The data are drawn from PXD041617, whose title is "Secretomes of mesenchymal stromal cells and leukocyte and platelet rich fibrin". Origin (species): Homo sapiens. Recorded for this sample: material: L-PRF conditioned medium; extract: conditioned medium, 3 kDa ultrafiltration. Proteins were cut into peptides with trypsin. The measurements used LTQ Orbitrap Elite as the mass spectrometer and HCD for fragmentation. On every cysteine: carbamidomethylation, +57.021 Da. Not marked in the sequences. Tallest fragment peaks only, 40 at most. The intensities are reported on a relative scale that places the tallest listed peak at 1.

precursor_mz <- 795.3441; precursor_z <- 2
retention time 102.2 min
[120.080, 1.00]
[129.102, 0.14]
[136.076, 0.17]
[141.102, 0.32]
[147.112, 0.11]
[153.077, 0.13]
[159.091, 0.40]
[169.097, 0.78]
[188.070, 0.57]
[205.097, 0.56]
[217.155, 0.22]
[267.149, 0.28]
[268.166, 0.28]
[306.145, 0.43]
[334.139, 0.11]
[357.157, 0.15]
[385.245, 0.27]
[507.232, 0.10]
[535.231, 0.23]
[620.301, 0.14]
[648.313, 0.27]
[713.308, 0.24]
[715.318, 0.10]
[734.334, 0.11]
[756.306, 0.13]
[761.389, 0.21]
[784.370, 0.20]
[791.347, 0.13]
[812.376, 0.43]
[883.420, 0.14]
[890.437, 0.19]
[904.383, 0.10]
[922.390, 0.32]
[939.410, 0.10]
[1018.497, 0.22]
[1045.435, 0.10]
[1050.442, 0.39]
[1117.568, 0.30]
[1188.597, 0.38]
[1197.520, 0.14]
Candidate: FFTSHNGMQFSTW
Confidence: high
Modified residues: none
Elemental formula: C74H96N18O20S
Bonds covered: 7 of 12
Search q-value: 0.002
Protein match: Fibrinogen gamma chain (FGG, P02679)
Position in protein: 329-341
Species: Homo sapiens
Specificity: one end was not made by the enzyme
Order not fixed by the main ion series: F1-N6
Explained peaks:
- 120.080: imm(F)
- 159.091: imm(W)
- 205.097: y1
- 267.149: a2
- 306.145: y2
- 713.308: y12-NH3^2+
- 734.334: b6
- 791.347: b7
- 904.383: b8-H2O
- 922.390: b8
- 1050.442: b9
- 1197.520: b10